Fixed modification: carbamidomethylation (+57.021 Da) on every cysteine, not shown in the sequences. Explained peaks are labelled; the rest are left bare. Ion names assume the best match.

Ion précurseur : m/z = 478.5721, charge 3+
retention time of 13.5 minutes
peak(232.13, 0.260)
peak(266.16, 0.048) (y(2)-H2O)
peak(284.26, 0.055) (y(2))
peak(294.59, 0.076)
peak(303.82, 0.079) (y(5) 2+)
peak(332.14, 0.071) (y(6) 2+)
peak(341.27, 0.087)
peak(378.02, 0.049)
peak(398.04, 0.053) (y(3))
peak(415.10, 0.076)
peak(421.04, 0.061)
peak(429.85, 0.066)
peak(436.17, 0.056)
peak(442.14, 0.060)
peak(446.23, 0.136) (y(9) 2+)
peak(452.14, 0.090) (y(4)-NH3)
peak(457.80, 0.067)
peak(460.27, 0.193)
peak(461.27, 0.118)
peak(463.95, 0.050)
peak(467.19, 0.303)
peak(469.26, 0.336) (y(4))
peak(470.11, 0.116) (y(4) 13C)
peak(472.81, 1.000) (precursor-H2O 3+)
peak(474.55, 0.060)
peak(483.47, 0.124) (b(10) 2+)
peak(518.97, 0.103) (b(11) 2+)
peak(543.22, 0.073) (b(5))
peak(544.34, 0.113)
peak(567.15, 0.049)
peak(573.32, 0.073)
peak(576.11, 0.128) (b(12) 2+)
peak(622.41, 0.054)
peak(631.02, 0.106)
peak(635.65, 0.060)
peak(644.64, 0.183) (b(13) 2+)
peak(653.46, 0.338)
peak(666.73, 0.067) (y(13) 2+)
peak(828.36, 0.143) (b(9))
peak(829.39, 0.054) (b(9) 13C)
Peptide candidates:
* TAVRN[+0.9840]NGGGHANHK (confidence 0.80)
* TAVRNN[+0.9840]GGGHANHK (confidence 0.15)
Protein match: Superoxide dismutase [Mn] (sodA, P54375)
Measured neutral mass: 1432.694 Da

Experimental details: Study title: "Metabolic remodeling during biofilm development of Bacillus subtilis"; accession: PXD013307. Organism(s): Bacillus subtilis subsp. subtilis NCIB 3610 = ATCC 6051 = DSM 10. Sample details: strain: NCIB 3610; material: pellicle biofilm cells; time: 28 h. enzyme=trypsin. The fragmentation method was HCD. MS2 resolution: low (0.5 m/z tolerance).